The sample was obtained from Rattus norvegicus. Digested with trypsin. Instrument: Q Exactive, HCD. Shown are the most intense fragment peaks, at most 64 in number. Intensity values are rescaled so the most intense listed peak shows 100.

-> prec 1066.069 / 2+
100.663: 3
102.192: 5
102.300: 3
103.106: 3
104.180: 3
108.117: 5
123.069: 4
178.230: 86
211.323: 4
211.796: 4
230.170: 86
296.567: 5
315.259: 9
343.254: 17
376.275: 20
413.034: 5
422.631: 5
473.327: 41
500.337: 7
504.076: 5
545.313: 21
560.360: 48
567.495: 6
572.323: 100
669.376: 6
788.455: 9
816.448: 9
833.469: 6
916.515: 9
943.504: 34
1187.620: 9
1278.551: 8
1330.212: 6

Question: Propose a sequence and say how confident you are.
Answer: [+229.1629]-LNDPFQPFPGNDSPK[+229.1629]
How sure: near certain, 99%

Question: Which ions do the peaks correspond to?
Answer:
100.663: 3 ?
102.192: 5 ?
102.300: 3 ?
103.106: 3 ?
104.180: 3 ?
108.117: 5 ?
123.069: 4 ?
178.230: 86 ?
211.323: 4 ?
211.796: 4 ?
230.170: 86 cleaved tag
296.567: 5 ?
315.259: 9 a1
343.254: 17 b1
376.275: 20 y1
413.034: 5 ?
422.631: 5 ?
473.327: 41 y2
500.337: 7 ?
504.076: 5 ?
545.313: 21 ?
560.360: 48 y3
567.495: 6 ?
572.323: 100 b3
669.376: 6 b4
788.455: 9 ?
816.448: 9 b5
833.469: 6 ?
916.515: 9 ?
943.504: 34 y7
1187.620: 9 y9
1278.551: 8 ?
1330.212: 6 ?

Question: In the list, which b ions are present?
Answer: b1, b3, b4 and b5.

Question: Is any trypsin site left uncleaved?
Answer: No missed cleavages.